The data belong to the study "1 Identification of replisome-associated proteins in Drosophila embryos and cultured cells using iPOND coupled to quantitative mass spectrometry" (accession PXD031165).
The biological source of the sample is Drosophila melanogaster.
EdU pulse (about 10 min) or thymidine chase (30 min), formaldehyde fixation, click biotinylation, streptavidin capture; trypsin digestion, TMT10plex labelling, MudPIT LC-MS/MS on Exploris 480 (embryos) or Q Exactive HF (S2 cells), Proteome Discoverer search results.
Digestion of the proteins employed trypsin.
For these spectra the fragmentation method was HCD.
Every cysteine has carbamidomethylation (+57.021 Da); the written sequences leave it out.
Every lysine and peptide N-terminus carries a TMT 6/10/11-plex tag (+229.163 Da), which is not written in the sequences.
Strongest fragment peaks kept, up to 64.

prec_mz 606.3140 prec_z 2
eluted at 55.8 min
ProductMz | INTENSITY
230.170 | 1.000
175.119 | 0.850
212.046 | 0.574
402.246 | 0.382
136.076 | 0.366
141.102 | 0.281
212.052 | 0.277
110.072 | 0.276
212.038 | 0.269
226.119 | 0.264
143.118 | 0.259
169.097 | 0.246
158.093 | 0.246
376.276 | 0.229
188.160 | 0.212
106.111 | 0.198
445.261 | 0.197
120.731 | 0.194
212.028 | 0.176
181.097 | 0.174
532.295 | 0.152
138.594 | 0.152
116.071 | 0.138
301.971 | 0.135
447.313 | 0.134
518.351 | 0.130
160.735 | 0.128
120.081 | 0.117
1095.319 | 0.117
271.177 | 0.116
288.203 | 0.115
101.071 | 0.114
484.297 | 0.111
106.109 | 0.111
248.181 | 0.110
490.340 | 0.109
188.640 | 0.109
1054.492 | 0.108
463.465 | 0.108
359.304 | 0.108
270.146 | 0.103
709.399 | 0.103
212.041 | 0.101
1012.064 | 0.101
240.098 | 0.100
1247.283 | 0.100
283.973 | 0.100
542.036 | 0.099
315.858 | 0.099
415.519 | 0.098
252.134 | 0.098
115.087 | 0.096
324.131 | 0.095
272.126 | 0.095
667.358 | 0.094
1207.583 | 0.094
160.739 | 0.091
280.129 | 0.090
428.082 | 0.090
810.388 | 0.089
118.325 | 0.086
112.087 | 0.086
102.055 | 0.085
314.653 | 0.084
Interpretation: SQSYDNIR, 95%
Elemental formula: C48[13C]4H83N14[15N]O18 | Monoisotopic mass: 1210.6145 Da | Mass error: -0.9 ppm | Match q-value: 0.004 | Protein match: Lethal (3) 80Fj, isoform A (l(3)80Fj, Q7PLL6) | Position in protein: 1267-1274 | Taxon: Drosophila melanogaster
Fragment ions: 230.170 [tag ion] | 175.119 [y1] | 402.246 [y3] | 136.076 [Imm-Y] | 158.093 [y1-NH3] | 445.261 [b2] | 532.295 [b3] | 271.177 [y2-NH3] | 288.203 [y2] | 101.071 [Imm-Q] | 810.388 [b5] | 112.087 [Imm-R-NH3]